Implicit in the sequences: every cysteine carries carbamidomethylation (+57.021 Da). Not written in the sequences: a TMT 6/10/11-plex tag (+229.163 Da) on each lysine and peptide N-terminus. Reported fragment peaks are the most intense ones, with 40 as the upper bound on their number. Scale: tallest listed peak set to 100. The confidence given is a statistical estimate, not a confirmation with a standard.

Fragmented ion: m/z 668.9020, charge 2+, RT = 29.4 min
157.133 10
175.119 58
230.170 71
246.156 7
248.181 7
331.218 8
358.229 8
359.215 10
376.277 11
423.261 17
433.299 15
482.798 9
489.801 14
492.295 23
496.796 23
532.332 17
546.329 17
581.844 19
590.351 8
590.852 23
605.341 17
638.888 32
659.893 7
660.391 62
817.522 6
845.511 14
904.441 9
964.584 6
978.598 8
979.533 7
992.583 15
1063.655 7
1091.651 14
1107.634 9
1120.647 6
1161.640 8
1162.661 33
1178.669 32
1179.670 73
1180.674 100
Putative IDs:
- EKEFVAR: 90%
Mods: only the fixed ones
Chemical formula: C55[13C]8H103N13[15N]2O16
Calculated monoisotopic mass: 1335.7916 Da
Share of listed intensity explained: 46%
Cleavages seen: 5 of 6
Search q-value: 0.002
Peak identities:
175.12,y1
246.16,y2
492.30,y4
978.60,y6
489.80,y6++
359.22,b1
845.51,b3
992.58,b4
496.80,b4++
1091.65,b5
546.33,b5++
581.84,b6++
331.22,a1
817.52,a3
964.58,a4
1063.66,a5
659.89,prec-H2O++
660.39,prec-NH3++
230.17,tag ion

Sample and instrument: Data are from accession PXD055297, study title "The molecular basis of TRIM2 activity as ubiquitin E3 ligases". Species in the dataset: Homo sapiens and Mus musculus. Sample details: method: TMT isobaric labelling, high pH reversed-phase fractionation, nanoLC-MS/MS DDA; fraction: fraction 10. Proteolysis was carried out with trypsin. Fragmentation: HCD.